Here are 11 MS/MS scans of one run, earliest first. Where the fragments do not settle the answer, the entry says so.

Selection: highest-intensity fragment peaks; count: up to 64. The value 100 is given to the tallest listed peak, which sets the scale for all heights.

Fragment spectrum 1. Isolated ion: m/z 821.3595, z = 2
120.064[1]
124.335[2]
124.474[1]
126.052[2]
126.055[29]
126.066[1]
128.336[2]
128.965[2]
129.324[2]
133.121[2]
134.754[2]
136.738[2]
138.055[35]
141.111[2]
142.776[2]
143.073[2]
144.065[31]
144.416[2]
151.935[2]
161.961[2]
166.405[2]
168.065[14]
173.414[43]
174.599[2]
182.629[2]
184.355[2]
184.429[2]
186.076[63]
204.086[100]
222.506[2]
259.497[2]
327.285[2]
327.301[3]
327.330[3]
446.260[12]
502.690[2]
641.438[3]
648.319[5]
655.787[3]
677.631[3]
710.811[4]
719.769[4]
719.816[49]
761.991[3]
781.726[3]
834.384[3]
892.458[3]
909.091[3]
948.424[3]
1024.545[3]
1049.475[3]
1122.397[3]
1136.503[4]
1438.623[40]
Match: GASSSTNDASDPTTK + O-linked sugar of composition HexNAc1 (+203.079 Da) (site open)
Probability correct: 0.90
Competing matches: none found
Marked peaks: 446.260 y4+ | 648.319 y6+ +SD | 834.384 y8+ +DA | 948.424 y9+ +N | 1049.475 y10+ +T | 1136.503 y11+ +S | 655.787 y13++ +SS | 138.055 ox HexNAc fragment | 144.065 ox HexNAc fragment | 168.065 ox HexNAc-2H2O | 186.076 ox HexNAc-H2O | 204.086 ox HexNAc | 719.816 Y0++ | 1438.623 Y0+

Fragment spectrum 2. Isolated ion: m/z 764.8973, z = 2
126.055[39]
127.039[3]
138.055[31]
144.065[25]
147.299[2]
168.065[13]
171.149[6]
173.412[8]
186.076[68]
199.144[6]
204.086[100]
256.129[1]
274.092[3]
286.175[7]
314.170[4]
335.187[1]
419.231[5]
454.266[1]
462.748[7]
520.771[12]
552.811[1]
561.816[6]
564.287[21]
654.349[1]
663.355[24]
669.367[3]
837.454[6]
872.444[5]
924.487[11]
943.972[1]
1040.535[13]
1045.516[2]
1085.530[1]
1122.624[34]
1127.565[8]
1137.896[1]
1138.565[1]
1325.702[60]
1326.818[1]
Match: unidentified

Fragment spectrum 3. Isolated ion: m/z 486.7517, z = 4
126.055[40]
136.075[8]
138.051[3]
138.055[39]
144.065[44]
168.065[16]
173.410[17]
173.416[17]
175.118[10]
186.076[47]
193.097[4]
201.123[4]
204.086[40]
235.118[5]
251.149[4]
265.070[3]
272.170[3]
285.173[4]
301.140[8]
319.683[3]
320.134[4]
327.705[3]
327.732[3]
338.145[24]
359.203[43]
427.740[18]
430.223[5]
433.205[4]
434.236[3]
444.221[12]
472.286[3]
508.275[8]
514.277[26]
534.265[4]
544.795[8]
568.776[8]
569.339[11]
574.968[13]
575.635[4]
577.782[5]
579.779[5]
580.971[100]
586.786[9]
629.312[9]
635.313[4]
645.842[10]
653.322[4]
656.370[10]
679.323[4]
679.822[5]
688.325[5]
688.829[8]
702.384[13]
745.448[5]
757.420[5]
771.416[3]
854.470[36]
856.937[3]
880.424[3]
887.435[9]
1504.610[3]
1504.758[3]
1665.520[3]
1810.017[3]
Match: AEHLTTPHPTSPLSPR + O-linked sugar of composition HexNAc1 (+203.079 Da) (site open)
Probability correct: 0.90
Competing matches: none found
Marked peaks: 175.118 y1+ +R | 272.170 y2+ +P | 359.203 y3+ +S | 472.286 y4+ +L | 569.339 y5+ +P | 285.173 y5++ | 656.370 y6+ +S | 757.420 y7+ +T | 854.470 y8+ +P | 427.740 y8++ | 544.795 y10++ +PH | 645.842 y12++ +TT | 702.384 y13++ +L | 514.277 y14+++ +H | 338.145 b3+ +AEH | 653.322 b6+ +LTT | 887.435 b8+ +PH | 444.221 b8++ | 586.786 b11++ +PTS | 635.313 b12++ +P | 319.683 y6-H2O++ | 320.134 b3-H2O+ | 534.265 b5-H2O+ | 577.782 b11-H2O++ | 138.055 ox HexNAc fragment | 144.065 ox HexNAc fragment | 168.065 ox HexNAc-2H2O | 186.076 ox HexNAc-H2O | 204.086 ox HexNAc | 580.971 Y0+++ | 201.123 int(LS) | 235.118 int(PH) | 251.149 int(HL)

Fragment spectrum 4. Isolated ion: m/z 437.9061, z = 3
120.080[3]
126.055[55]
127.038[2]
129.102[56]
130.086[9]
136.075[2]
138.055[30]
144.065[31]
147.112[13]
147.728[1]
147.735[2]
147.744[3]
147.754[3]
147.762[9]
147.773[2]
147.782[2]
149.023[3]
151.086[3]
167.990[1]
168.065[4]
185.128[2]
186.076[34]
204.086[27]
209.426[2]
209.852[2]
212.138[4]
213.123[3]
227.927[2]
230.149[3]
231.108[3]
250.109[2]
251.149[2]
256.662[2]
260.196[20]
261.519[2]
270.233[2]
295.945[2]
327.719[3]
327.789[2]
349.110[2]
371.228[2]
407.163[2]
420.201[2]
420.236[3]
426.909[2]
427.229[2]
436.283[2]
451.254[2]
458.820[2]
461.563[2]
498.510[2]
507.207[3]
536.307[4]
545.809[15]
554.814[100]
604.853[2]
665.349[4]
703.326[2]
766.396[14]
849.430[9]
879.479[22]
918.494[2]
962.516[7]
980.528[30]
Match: KTITEFELK with O-linked sugar of composition HexNAc1 (+203.079 Da) (unlocalised)
Probability correct: 0.90
Competing matches: none found
Marked peaks: 147.112 y1+ +K | 260.196 y2+ +L | 536.307 y4+ +FE | 665.349 y5+ +E | 766.396 y6+ +T | 879.479 y7+ +I | 980.528 y8+ +T | 230.149 b2+ +KT | 849.430 b7+ | 962.516 b8+ +L | 129.102 y1-H2O+ | 130.086 y1-NH3+ | 371.228 y3-H2O+ | 212.138 b2-H2O+ | 213.123 b2-NH3+ | 138.055 ox HexNAc fragment | 144.065 ox HexNAc fragment | 168.065 ox HexNAc-2H2O | 186.076 ox HexNAc-H2O | 204.086 ox HexNAc | 554.814 Y0++ | 507.207 int(TEFE) | 120.080 immonium F

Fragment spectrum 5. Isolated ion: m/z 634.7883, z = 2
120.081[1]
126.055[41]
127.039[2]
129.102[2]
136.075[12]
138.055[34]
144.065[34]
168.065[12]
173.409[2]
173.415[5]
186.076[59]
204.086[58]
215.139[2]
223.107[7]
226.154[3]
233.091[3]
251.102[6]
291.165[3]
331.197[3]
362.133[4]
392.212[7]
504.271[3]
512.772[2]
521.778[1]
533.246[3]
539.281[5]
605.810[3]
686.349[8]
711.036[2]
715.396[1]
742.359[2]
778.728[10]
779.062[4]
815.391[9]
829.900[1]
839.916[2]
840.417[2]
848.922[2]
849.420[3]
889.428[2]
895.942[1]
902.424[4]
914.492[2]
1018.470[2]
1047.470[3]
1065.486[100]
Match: YSEFFTGSK, carrying O-linked sugar of composition HexNAc1 (+203.079 Da) at an undetermined site
Probability correct: 0.90
Competing matches: none found
Marked peaks: 291.165 y3+ +GSK | 392.212 y4+ +T | 539.281 y5+ +F | 686.349 y6+ +F | 815.391 y7+ +E | 902.424 y8+ +S | 251.102 b2+ +YS | 129.102 y1-H2O+ | 233.091 b2-H2O+ | 362.133 b3-H2O+ | 223.107 a2+ | 138.055 ox HexNAc fragment | 144.065 ox HexNAc fragment | 168.065 ox HexNAc-2H2O | 186.076 ox HexNAc-H2O | 204.086 ox HexNAc | 533.246 Y0++ | 1065.486 Y0+ | 120.081 immonium F | 136.075 immonium Y

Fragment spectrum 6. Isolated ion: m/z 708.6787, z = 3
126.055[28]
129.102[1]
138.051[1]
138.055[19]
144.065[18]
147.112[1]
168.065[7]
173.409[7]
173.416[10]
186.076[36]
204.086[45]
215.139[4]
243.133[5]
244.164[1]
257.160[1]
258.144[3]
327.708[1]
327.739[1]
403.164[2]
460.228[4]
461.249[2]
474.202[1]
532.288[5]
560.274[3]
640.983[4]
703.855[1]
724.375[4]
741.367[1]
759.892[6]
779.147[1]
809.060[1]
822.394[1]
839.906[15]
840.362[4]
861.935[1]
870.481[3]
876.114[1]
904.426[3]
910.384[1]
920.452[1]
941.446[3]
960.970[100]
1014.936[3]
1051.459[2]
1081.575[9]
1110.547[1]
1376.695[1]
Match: LEC(cam)AAT(O-HexNAc1)GHPNPQIAWQK
Probability correct: 0.90
Competing matches: none found
Marked peaks: 147.112 y1+ +K | 461.249 y3+ +WQ | 532.288 y4+ +A | 870.481 y7+ +PQI | 1081.575 y9+ +PN | 1376.695 y12+ +TGH | 724.375 y13++ +A | 759.892 y14++ +A | 839.906 y15++ +C(cam) | 560.274 y15+++ | 904.426 y16++ +E | 243.133 b2+ +LE | 403.164 b3+ +C(cam) | 474.202 b4+ +A | 840.362 b8+ | 1051.459 b10+ +PN | 129.102 y1-H2O+ | 257.160 y2-H2O+ | 258.144 y2-NH3+ | 215.139 a2+ | 138.055 ox HexNAc fragment | 144.065 ox HexNAc fragment | 168.065 ox HexNAc-2H2O | 186.076 ox HexNAc-H2O | 204.086 ox HexNAc | 640.983 Y0+++ | 960.970 Y0++

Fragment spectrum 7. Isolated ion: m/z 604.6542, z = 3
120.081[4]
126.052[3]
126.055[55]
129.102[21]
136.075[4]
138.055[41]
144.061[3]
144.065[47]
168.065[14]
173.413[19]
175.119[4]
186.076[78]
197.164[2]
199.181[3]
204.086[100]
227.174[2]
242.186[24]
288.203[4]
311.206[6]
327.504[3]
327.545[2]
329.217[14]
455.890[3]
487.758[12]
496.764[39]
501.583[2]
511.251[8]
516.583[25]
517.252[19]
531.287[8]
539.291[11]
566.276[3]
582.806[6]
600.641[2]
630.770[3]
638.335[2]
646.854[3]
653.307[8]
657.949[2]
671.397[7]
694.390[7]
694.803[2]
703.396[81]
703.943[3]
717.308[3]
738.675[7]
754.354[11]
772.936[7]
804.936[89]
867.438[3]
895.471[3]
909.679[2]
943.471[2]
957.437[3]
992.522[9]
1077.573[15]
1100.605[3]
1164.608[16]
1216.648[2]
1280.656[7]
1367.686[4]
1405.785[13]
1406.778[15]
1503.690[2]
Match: LKSPLITSPM(ox)FR with O-linked sugar of composition HexNAc2 (+406.159 Da) (unlocalised)
Probability correct: 0.90
Competing matches: none found
Marked peaks: 175.119 y1+ +R | 566.276 y4+ +PM(ox)F | 653.307 y5+ +S | 754.354 y6+ +T | 867.438 y7+ +I | 1077.573 y9+ +PL | 539.291 y9++ | 1164.608 y10+ +S | 582.806 y10++ | 646.854 y11++ +K | 242.186 b2+ +LK | 329.217 b3+ +S | 1100.605 y10-CH4SO+ | 638.335 y11-NH3++ | 311.206 b3-H2O+ | 138.055 ox HexNAc fragment | 144.065 ox HexNAc fragment | 168.065 ox HexNAc-2H2O | 186.076 ox HexNAc-H2O | 204.086 ox HexNAc | 703.396 Y0++ | 804.936 Y1++ | 1405.785 Y0+ | 199.181 int(LI-CO) | 227.174 int(LI) | 120.081 immonium F | 1406.778 Y0+ 13C

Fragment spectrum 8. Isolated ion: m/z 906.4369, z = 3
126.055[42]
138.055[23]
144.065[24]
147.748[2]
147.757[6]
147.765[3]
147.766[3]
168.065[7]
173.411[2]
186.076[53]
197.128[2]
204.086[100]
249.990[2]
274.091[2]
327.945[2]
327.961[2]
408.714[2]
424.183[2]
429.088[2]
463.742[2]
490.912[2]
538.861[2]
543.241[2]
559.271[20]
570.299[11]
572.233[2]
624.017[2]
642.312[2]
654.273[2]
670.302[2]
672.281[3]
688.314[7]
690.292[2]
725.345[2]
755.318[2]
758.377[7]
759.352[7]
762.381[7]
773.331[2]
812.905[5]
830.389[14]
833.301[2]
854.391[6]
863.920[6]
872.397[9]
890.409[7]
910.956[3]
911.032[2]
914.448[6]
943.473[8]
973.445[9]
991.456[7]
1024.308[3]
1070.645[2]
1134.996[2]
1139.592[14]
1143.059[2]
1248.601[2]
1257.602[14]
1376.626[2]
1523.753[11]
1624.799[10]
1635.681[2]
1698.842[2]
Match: unknown

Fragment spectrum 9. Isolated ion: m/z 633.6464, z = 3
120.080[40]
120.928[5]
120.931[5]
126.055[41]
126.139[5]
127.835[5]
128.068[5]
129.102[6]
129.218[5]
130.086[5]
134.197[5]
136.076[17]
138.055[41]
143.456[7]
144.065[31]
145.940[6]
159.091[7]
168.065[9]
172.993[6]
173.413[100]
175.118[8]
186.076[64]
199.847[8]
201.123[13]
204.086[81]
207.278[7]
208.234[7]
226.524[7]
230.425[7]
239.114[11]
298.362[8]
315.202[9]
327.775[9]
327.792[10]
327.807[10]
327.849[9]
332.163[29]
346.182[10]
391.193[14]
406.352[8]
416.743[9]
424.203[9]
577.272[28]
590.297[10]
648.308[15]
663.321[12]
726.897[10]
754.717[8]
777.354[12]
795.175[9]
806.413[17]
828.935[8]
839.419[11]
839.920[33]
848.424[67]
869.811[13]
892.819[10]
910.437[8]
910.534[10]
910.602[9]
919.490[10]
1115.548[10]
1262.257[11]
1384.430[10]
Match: HTQLTGPALEAWTDR, carrying O-linked sugar of composition HexNAc1 (+203.079 Da) at an undetermined site
Probability correct: 0.90
Competing matches: none found
Marked peaks: 175.118 y1+ +R | 391.193 y3+ +TD | 577.272 y4+ +W | 648.308 y5+ +A | 777.354 y6+ +E | 1115.548 y10+ | 239.114 b2+ +HT | 806.413 b8+ | 919.490 b9+ +L | 138.055 ox HexNAc fragment | 144.065 ox HexNAc fragment | 168.065 ox HexNAc-2H2O | 186.076 ox HexNAc-H2O | 204.086 ox HexNAc | 848.424 Y0++ | 159.091 immonium W

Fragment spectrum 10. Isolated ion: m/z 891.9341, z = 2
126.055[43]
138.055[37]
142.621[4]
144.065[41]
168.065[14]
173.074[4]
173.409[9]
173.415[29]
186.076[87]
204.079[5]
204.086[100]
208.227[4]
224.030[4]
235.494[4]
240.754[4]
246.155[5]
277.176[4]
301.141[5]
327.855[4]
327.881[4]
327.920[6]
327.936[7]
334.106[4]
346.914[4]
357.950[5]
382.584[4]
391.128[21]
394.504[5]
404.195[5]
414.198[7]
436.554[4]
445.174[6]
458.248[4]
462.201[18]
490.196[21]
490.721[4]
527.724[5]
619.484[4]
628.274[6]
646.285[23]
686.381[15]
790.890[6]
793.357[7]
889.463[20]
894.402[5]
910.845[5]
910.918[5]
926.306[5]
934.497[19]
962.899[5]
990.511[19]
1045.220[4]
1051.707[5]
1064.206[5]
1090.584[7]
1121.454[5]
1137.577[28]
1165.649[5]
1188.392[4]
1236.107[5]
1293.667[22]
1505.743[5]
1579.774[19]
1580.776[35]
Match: SDMGVGVFTPTIEAR plus O-linked sugar of composition HexNAc1 (+203.079 Da), site not determined
Probability correct: 0.90
Competing matches: none found
Marked peaks: 246.155 y2+ +AR | 686.381 y6+ | 934.497 y8+ +FT | 1090.584 y10+ +GV | 334.106 b3+ +SDM | 391.128 b4+ +G | 490.196 b5+ +V | 646.285 b7+ +GV | 793.357 b8+ +F | 894.402 b9+ +T | 628.274 b7-H2O+ | 462.201 a5+ | 138.055 ox HexNAc fragment | 144.065 ox HexNAc fragment | 168.065 ox HexNAc-2H2O | 186.076 ox HexNAc-H2O | 204.086 ox HexNAc | 1579.774 Y0+ | 1580.776 Y0+ 13C

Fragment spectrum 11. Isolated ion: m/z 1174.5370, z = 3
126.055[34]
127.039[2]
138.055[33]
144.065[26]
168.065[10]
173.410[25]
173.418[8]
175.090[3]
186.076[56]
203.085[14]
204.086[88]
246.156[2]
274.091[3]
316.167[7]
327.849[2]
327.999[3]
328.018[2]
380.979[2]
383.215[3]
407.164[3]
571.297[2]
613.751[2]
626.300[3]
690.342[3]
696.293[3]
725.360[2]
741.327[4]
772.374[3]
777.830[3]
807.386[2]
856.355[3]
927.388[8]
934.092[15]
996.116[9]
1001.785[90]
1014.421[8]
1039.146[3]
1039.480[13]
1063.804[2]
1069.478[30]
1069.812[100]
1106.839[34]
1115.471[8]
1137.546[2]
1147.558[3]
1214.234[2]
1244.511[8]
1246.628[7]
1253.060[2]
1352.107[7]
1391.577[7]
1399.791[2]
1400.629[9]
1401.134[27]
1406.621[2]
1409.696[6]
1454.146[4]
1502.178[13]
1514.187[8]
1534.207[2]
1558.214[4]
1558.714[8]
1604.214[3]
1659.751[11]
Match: AMIPPTPLPTNDVDVYFETSADDNEHAR and O-linked sugar of composition HexNAc2 (+406.159 Da), position not fixed by the fragments
Probability correct: 0.90
Competing matches: none found
Marked peaks: 246.156 y2+ +AR | 383.215 y3+ +H | 626.300 y5+ +NE | 741.327 y6+ +D | 856.355 y7+ +D | 927.388 y8+ +A | 1014.421 y9+ +S | 1115.471 y10+ +T | 1244.511 y11+ +E | 1391.577 y12+ +F | 696.293 y12++ | 777.830 y13++ +Y | 1253.060 y22++ | 1352.107 y24++ +PT | 1400.629 y25++ +P | 934.092 y25+++ | 203.085 b2+ +AM | 316.167 b3+ +I | 613.751 y11-H2O++ | 1514.187 y27-NH3++ | 175.090 a2+ | 138.055 ox HexNAc fragment | 144.065 ox HexNAc fragment | 168.065 ox HexNAc-2H2O | 186.076 ox HexNAc-H2O | 204.086 ox HexNAc | 1039.146 Y0+++ | 1106.839 Y1+++ | 1558.214 Y0++ | 1659.751 Y1++ | 1401.134 y25++ 13C | 1558.714 Y0++ 13C

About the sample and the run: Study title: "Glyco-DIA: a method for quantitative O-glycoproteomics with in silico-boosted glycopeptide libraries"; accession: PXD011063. The sample under study is from Homo sapiens. Method development for quantitative O-glycoproteomics using data-independent acquisition with a spectral library of core1 O-glycopeptides built from cell lines and human serum. Sample details: material: cells; extract: tryptic digest, VVA lectin enrichment (Tn glycopeptides). Digestion: trypsin. Which instrument and fragmentation? Orbitrap Fusion and HCD.